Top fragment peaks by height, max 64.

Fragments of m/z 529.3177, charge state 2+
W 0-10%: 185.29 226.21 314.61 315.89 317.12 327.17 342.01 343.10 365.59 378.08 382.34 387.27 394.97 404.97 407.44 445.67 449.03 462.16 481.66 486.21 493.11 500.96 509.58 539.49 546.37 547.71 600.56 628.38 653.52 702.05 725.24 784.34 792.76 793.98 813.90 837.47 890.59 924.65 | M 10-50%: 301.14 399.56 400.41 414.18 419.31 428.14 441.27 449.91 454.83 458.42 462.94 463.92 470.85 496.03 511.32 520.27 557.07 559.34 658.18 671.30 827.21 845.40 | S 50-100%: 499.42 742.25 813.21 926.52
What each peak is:
b5	499.42
b9	813.21
b10	926.52
b8	742.25
b10^2	463.92
y6	559.34
b7	671.30
precursor-H2O^2	520.27
y7	658.18
b4	400.41
y5	458.42
b3	301.14
y4	387.27
b8-NH3	725.24
y10^2	500.96
b4-H2O	382.34
Top candidate: GKDVVTAAALL
Estimated probability: 0.99
Theoretical neutral mass: 1056.6179 Da; Error: +2.8 ppm; Matched intensity: 55%; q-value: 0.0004; Organism: Anaerotignum neopropionicum; Neutral mass: 1056.621 Da; Peptide ends: one end was not made by the enzyme; Order not fixed by the main ion series: K2-D3

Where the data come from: Species in the dataset: Acetobacterium wieringae and Anaerotignum neopropionicum DSM 3847. The sample: strain: Acetobacterium wieringae strain JM + Anaerotignum neopropionicum DSM 3847; material: cell pellet; treatment: carbon monoxide with 20 mM acetate; medium: basal medium with 1 mM formate, 0.1 g/L yeast extract, 20 mM acetate, CO/N2/CO2 (50:30:20) headspace; time: day 15; extract: SDS lysate, in-gel trypsin digest; fraction: gel slice 4. The proteins had been digested by trypsin. Fragmentation: CID; instrument: LTQ Orbitrap. The fragment scans are low resolution (about ±0.5 m/z).